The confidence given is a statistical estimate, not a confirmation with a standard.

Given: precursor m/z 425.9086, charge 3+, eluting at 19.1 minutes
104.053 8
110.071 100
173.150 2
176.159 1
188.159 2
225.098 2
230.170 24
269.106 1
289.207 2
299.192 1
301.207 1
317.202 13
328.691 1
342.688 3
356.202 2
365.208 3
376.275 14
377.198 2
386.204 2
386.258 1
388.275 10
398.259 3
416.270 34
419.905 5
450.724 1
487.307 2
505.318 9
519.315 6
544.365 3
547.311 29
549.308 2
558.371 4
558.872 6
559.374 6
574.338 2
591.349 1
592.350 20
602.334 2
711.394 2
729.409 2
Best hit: [TMT6plex]-SVMHSEK[TMT6plex] - near certain, 99%
Share of listed intensity explained: 90%
Protein's organism: Oreochromis niloticus
Precursor neutral mass: 1274.704 Da
Specificity: one end was not made by the enzyme
Marked peaks: imm. M 104.053, imm. H 110.071, int HS 225.098, intact tag 230.170, int MH 269.106, a_1 289.207, b_1 317.202, b_4++ 342.688, y_4-H2O++ 356.202, y_4++ 365.208, y_1 376.275, b_5-H2O++ 377.198, b_5++ 386.204, a_2 388.275, b_2-H2O 398.259, b_2 416.270, prec-H2O+++ 419.905, b_6++ 450.724, y_2-H2O 487.307, y_2 505.318, a_3 519.315, b_3 547.311, y_3-H2O 574.338, y_3 592.350, y_4-H2O 711.394, y_4 729.409

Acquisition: Organism(s): Oreochromis niloticus niloticus. The sample: fraction: 10. Protease for the digest: trypsin. For these measurements the instrument was Q Exactive and fragmentation was done by HCD.